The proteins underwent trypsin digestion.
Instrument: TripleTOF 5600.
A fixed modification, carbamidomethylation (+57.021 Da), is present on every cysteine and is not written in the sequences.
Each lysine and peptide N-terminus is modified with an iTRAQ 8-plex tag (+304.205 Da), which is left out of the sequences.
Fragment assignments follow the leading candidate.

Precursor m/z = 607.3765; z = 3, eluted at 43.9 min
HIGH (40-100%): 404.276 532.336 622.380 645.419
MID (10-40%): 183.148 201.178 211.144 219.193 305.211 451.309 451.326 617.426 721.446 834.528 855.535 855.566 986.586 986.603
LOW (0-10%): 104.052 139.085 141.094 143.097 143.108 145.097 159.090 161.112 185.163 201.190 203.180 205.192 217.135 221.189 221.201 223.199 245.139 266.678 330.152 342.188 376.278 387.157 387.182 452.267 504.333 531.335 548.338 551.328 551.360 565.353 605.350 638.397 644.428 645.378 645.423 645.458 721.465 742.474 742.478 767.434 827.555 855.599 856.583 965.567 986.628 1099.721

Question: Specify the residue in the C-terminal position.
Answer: K = lysine.

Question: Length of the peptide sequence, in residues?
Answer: Its length is 11 residues.

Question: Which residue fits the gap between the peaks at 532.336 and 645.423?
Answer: The step is 113.087; leucine or isoleucine (L/I) has residue mass 113.084 and matches it.

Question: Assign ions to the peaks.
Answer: 104.052 is M immonium, 183.148 is int(IP-CO), 211.144 is int(IP), 305.211 is cleaved tag, 376.278 is a1, 404.276 is b1, 451.326 is y1, 504.333 is a2, 532.336 is b2, 548.338 is y2-NH3, 565.353 is y2, 605.350 is y3-NH3, 617.426 is a3, 622.380 is y3, 645.423 is b3, 721.446 is y4, 742.478 is b4, 834.528 is y5, 855.566 is b5, 965.567 is y6, 986.603 is b6

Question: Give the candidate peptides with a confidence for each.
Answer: VQIPIMLVGNK
Estimated confidence: 99%
Could also be: none close

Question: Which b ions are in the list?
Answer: b1, b2, b3, b4, b5 and b6.